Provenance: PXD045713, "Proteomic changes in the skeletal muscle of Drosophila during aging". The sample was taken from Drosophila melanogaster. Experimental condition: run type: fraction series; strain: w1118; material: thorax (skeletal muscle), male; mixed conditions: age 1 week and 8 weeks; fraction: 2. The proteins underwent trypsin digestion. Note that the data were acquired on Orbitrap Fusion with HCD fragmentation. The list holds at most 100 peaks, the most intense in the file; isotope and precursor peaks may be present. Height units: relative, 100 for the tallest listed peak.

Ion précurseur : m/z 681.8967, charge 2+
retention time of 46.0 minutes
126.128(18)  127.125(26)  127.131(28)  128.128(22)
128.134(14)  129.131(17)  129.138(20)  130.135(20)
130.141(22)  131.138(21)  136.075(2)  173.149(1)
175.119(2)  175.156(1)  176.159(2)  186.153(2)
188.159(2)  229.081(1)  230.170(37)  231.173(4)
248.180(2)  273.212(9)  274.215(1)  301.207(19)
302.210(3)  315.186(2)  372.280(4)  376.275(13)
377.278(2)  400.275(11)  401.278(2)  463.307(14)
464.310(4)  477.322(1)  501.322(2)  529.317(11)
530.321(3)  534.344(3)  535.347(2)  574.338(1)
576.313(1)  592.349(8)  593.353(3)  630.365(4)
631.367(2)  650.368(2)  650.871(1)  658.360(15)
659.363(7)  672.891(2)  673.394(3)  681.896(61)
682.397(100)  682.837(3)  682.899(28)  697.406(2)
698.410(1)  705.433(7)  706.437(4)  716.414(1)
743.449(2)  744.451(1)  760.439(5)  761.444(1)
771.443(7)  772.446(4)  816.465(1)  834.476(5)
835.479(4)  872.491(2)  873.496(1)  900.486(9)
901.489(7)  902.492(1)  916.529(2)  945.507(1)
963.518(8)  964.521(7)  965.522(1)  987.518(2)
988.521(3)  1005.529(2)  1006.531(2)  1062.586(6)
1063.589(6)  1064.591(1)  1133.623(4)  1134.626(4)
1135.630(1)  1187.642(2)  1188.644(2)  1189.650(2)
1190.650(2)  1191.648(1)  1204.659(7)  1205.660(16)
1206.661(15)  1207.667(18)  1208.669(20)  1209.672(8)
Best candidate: [TMT6plex]-AVEELESK[TMT6plex]
Assignment confidence: 0.99
Modified residues: a TMT 6/10/11-plex tag on the N-terminus and a TMT 6/10/11-plex tag on K8
Formula: C54[13C]8H105N11[15N]2O20
Monoisotopic mass: 1361.7808 Da
Intensity explained: 81%
Bonds covered: 7 of 7
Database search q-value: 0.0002
Observed mass: 1361.779 Da
Fragment matches: tag reporter at 126.128, tag reporter at 127.125, tag reporter at 127.131, tag reporter at 128.128, tag reporter at 128.134, tag reporter at 129.131, tag reporter at 129.138, tag reporter at 130.135, tag reporter at 130.141, tag reporter at 131.138, whole tag at 230.170, whole tag iso1 at 231.173, a1 at 273.212, a1 iso1 at 274.215, b1 at 301.207, b1 iso1 at 302.210, a2 at 372.280, y1 at 376.275, y1 iso1 at 377.278, b2 at 400.275, b2 iso1 at 401.278, y2 at 463.307, y2 iso1 at 464.310, a3 at 501.322, b3 at 529.317, b3 iso1 at 530.321, y3-H2O at 574.338, y3 at 592.349, y3 iso1 at 593.353, a4 at 630.365, a4 iso1 at 631.367, b4 at 658.360, b4 iso1 at 659.363, parent-H2O^2+ at 672.891, parent^2+ at 681.896, parent^2+ iso1 at 682.397, parent^2+ iso2 at 682.899, y4 at 705.433, y4 iso1 at 706.437, a5 at 743.449, a5 iso1 at 744.451, b5 at 771.443, b5 iso1 at 772.446, y5-H2O at 816.465, y5 at 834.476, y5 iso1 at 835.479, a6 at 872.491, a6 iso1 at 873.496, b6 at 900.486, b6 iso1 at 901.489, b6 iso2 at 902.492, y6-H2O at 945.507, y6 at 963.518, y6 iso1 at 964.521, y6 iso2 at 965.522, b7 at 987.518, b7 iso1 at 988.521, y7 at 1062.586, y7 iso1 at 1063.589, y7 iso2 at 1064.591